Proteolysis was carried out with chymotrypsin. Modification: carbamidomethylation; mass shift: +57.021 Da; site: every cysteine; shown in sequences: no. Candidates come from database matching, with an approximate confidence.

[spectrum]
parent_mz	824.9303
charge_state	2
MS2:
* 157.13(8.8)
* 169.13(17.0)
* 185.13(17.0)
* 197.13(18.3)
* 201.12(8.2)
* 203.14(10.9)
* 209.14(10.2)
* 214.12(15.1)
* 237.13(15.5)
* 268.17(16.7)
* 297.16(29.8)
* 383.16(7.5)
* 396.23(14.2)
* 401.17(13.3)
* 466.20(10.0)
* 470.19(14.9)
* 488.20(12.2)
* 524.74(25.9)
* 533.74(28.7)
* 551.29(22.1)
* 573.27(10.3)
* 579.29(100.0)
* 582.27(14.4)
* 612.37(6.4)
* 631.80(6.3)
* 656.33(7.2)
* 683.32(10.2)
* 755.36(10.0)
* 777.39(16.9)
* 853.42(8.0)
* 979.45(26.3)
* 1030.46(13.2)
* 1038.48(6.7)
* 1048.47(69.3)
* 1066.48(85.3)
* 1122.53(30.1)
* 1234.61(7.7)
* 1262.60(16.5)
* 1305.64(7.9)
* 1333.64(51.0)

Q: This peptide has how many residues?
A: The peptide has 16 residues.

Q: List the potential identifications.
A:
1. HVDNLPTSDSPVAIAL, 0.99

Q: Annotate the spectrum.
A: {"int(PV-CO)": 169.13, "y2-H2O": 185.13, "int(PV)": 197.13, "y2": 203.14, "a2": 209.14, "b2": 237.13, "int(PVA)": 268.17, "int(PTSD)": 401.17, "b4": 466.20, "int(PTSDS)": 488.20, "b10-H2O(2+)": 524.74, "b10(2+)": 533.74, "a5": 551.29, "b11-H2O(2+)": 573.27, "b5": 579.29, "b11(2+)": 582.27, "b12(2+)": 631.80, "b7": 777.39, "b9": 979.45, "a10": 1038.48, "b10-H2O": 1048.47, "b10": 1066.48, "a12": 1234.61, "b12": 1262.60, "a13": 1305.64, "b13": 1333.64}

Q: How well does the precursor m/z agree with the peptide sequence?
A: theoretical_mz=824.9307; error=-0.5 ppm.

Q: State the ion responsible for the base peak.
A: mz=579.29; ion=b5; description=the first 5 residues (HVDNL), charge 1+

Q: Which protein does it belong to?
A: BIG2 domain-containing protein (npp-12, P91495), residues 853 to 868.

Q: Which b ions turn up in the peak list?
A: b2, b4, b5, b7, b9, b10, b11, b12 and b13.